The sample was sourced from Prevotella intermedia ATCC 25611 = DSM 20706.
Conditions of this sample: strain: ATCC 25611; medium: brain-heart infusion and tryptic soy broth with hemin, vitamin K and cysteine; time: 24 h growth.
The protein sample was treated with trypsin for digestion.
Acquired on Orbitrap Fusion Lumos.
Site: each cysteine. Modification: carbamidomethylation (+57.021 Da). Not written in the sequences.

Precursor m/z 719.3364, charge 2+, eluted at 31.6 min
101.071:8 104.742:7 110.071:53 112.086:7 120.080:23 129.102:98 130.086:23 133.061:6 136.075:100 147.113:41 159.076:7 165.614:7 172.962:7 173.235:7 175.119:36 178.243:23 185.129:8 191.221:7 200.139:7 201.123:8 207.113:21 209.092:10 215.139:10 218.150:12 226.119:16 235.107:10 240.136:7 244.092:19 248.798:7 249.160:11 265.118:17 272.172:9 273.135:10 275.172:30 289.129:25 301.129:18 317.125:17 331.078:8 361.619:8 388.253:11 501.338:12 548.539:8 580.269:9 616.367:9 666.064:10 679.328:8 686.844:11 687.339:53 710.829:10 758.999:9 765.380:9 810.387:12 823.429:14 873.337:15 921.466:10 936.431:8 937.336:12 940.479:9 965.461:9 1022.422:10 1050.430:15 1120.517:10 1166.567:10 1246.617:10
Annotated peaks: no ion series assigned
ID: no confident match